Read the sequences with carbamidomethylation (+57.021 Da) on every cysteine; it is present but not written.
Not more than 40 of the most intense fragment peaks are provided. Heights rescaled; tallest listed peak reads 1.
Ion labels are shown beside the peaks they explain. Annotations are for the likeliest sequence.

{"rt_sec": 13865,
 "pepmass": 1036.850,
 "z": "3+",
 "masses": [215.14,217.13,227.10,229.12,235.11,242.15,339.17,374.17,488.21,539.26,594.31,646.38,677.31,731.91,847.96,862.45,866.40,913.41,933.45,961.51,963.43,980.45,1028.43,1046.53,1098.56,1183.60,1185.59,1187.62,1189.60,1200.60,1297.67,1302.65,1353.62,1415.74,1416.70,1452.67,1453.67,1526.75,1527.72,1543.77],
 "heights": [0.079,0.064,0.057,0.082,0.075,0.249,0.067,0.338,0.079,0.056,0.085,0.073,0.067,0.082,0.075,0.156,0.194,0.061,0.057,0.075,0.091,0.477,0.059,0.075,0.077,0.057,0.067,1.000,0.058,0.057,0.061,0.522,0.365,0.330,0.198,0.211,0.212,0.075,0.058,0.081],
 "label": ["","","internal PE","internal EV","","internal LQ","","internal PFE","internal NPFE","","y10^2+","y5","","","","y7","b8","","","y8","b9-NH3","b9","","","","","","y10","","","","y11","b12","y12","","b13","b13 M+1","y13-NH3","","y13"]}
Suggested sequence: PGSSYFNLNPFEVLQIDPEVTDEEIKK (prob. 90%)
Molecular formula: C141H214N32O47; Theoretical neutral mass: 3107.5339 Da; Intensity explained: 77%; From protein: DnaJ homolog subfamily C member 8 (DNAJC8, O75937); Protein positions: 49-75; Neutral mass: 3107.528 Da; Residues the ladder does not order: P1-L8, P10-E12, P18-E19, T21-D22, E23-K27

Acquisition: Material from Homo sapiens was analysed. Recorded for this sample: strain: OVISE; material: cultured cells; genotype: ARID1A mutant with tet-inducible wild-type ARID1A; treatment: vehicle (DMSO); time: 96 h; medium: RPMI 1640 with 10% fetal calf serum. For digestion, trypsin was used. MS/MS fragmentation: HCD.